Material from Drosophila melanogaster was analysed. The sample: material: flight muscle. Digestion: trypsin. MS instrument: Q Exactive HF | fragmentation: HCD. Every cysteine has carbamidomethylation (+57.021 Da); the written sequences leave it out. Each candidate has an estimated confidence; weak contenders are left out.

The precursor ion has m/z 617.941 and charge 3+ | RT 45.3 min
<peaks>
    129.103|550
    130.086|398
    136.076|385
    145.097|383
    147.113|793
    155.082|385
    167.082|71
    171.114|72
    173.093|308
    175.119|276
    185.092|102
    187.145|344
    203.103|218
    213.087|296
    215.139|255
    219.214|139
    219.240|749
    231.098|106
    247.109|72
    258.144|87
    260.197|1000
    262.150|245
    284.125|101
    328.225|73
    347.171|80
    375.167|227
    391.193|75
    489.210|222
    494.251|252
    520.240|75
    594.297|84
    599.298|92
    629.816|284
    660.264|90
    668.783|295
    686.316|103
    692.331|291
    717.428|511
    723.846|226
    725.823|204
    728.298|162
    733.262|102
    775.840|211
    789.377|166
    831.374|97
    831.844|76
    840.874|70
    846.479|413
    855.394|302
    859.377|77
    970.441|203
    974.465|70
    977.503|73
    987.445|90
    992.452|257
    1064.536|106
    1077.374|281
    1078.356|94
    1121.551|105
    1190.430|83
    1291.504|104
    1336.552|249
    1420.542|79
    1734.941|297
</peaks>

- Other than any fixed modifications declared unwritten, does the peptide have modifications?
  Negative.

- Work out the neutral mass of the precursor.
  Evaluating 3 × (m/z − 1.00728) gives 1850.801 Da.

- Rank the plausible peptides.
  ATETLNDDHYGMEDIK (secure)

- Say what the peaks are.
    129.103 y1-H2O
  130.086 y1-NH3
  136.076 imm Y
  145.097 a2
  147.113 y1
  155.082 b2-H2O
  173.093 b2
  187.145 internal-TL-CO
  203.103 internal-TE-CO
  213.087 internal-TE-H2O
  215.139 internal-TL
  231.098 internal-TE
  260.197 y2
  284.125 b3-H2O
  660.264 y11-NH3++
  668.783 y11++
  692.331 y6
  775.840 y13++
  855.394 y7
  992.452 y8
  1336.552 y11

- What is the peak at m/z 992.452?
  The signal at m/z 992.452 corresponds to y8, namely the last 8 residues (HYGMEDIK), charge 1+.

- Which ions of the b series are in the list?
  b2.

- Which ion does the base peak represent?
  At m/z 260.197: y2, corresponding to the last 2 residues (IK), charge 1+.

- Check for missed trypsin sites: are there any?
  Zero missed sites.